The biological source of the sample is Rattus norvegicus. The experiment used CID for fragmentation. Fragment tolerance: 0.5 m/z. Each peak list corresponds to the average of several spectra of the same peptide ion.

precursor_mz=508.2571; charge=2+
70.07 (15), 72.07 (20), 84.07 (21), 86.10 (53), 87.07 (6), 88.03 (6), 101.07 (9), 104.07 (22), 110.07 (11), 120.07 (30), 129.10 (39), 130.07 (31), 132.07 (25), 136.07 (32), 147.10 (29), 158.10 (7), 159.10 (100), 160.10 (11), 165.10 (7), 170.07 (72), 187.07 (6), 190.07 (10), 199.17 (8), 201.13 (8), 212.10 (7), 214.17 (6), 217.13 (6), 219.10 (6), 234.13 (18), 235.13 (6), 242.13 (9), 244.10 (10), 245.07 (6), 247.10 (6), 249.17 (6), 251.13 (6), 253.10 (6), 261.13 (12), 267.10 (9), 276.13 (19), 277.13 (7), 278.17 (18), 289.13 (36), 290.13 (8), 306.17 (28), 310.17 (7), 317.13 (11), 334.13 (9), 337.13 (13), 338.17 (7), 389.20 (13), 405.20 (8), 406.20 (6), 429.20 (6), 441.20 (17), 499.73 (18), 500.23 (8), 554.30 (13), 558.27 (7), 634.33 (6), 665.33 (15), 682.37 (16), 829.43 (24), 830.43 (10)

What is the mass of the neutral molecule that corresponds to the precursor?
1014.500 Da [(m/z − 1.00728) × 2].

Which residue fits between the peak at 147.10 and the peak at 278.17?
The separation is 131.07, consistent with methionine (M) at residue mass 131.04.

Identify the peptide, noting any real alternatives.
* WFQLYMK, probability 99%

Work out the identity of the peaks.
86.10 -> Imm-L/I | 129.10 -> y1-H2O | 136.07 -> Imm-Y | 120.07 -> Imm-F | 147.10 -> y1 | 306.17 -> a2 | 829.43 -> y6 | 104.07 -> Imm-M | 278.17 -> y2 | 441.20 -> y3 | 682.37 -> y5 | 665.33 -> y5-NH3 | 554.30 -> y4 | 261.13 -> y2-NH3 | 830.43 -> y6 M+1 | 334.13 -> b2 | 558.27 -> b4-NH3